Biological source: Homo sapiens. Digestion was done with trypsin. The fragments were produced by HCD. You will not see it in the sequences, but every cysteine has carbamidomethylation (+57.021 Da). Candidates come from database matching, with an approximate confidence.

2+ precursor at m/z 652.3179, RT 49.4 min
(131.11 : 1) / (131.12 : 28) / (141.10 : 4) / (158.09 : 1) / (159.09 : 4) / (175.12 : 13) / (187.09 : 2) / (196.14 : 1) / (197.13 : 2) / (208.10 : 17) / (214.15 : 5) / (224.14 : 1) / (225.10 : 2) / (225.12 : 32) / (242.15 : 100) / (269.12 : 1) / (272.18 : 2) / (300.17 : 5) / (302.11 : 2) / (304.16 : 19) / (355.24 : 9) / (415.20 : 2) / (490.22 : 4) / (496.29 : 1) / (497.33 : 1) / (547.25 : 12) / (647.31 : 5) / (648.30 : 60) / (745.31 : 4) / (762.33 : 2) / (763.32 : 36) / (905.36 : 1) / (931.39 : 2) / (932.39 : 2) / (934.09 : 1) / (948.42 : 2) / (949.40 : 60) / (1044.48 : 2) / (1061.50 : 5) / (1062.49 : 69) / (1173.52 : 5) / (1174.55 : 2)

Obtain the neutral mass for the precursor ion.
Neutral mass = 2 × (m/z − 1.00728) = 1302.621 Da.

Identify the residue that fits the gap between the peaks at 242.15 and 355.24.
Here the gap is 113.09, a match for leucine or isoleucine (L/I) with its residue mass of 113.08.

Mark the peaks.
{"158.09": "y1-NH3", "159.09": "W immonium", "175.12": "y1", "214.15": "a2", "224.14": "b2-H2O", "225.12": "b2-NH3", "242.15": "b2", "272.18": "int(IW-CO)", "300.17": "int(IW)", "302.11": "int(WD)", "304.16": "y2", "355.24": "b3", "415.20": "y3-H2O", "490.22": "y4", "547.25": "y5", "648.30": "y6", "745.31": "y7-H2O", "763.32": "y7", "931.39": "y8-H2O", "932.39": "y8-H2O iso1", "949.40": "y8", "1044.48": "y9-H2O", "1062.49": "y9", "1173.52": "y10-NH3"}

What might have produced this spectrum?
LQIWDTGGQ(deam)ER [near certain, 99%]